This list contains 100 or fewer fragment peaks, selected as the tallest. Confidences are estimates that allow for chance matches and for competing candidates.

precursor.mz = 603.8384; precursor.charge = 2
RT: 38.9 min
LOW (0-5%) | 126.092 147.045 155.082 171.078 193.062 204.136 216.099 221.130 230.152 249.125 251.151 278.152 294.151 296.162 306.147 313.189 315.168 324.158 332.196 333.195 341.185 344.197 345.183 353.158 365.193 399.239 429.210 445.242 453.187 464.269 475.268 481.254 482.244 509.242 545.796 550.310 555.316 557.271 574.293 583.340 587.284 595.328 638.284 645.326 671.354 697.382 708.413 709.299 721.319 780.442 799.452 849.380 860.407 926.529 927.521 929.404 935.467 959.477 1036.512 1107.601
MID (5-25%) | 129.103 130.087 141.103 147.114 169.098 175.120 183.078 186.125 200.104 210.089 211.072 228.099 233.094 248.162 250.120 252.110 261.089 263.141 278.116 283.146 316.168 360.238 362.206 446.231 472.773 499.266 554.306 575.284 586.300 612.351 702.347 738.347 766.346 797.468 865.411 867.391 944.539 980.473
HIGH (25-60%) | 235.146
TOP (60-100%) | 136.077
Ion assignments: 147.11 -> y1+ +K, 248.16 -> y2+ +T, 362.21 -> y3+ +N, 499.27 -> y4+ +H, 612.35 -> y5+ +I, 797.47 -> y6+ +K(cam), 399.24 -> y6++, 944.54 -> y7+ +F, 472.77 -> y7++, 1107.60 -> y8+ +Y, 554.31 -> y8++, 263.14 -> b2+ +VY, 595.33 -> b4+ +FK(cam), 708.41 -> b5+ +I, 129.10 -> y1-H2O+, 130.09 -> y1-NH3+, 230.15 -> y2-H2O+, 344.20 -> y3-H2O+, 345.18 -> y3-NH3+, 481.25 -> y4-H2O+, 482.24 -> y4-NH3+, 780.44 -> y6-NH3+, 926.53 -> y7-H2O+, 545.80 -> y8-NH3++, 235.15 -> a2+, 216.10 -> NT internal, 251.15 -> IH internal, 252.11 -> HN internal, 333.20 -> FK(cam) internal, 353.16 -> HNT internal, 365.19 -> IHN internal, 550.31 -> K(cam)IHN internal, 583.34 -> FK(cam)IH internal, 136.08 -> Y immonium
Assignment: VYFK(cam)IHNTK (0.90)
Mods: carbamidomethylation on K4
Theoretical neutral mass: 1205.6557 Da
Error: +5.4 ppm
Cleavages seen: 8 of 8
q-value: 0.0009
Neutral mass: 1205.662 Da

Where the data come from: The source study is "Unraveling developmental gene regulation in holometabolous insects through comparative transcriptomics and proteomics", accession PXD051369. The sample was prepared from Bombyx mori. Digestion enzyme: trypsin. Acquisition details: instrument Orbitrap Exploris 480, fragmentation HCD.